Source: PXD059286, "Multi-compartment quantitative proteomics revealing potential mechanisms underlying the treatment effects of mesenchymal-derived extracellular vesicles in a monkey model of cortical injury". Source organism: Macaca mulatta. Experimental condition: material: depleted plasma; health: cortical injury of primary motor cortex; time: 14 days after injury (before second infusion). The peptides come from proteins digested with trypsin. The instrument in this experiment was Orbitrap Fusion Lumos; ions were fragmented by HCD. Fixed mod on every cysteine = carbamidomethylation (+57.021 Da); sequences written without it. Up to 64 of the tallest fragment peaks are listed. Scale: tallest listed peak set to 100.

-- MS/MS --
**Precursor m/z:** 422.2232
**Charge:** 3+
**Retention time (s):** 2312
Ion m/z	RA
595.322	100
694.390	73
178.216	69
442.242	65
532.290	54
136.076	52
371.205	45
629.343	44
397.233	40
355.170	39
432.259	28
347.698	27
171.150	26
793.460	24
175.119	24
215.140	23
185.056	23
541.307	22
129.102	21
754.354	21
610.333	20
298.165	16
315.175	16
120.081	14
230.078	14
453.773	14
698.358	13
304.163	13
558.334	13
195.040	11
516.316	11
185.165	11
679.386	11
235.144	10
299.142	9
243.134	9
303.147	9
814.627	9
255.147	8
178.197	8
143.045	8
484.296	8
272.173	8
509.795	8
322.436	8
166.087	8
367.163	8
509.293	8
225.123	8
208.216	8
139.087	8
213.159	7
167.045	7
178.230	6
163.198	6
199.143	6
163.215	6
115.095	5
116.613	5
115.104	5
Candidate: DNELVVYKER (almost certain)
Chemical formula: C55H89N15O19; Matched intensity: 37%; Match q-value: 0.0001; Protein's organism: Macaca mulatta; Precursor neutral mass: 1263.648 Da; Order not shown by the fragments: D1-N2
Assigned peaks:
136.076	imm(Y)
175.119	y1
230.078	b2
298.165	y4^2+
304.163	y2
347.698	y5^2+
397.233	y6^2+
432.259	y3
453.773	y7^2+
509.293	y8-18^2+
509.795	y8-18^2+ iso1
595.322	y4
694.390	y5
793.460	y6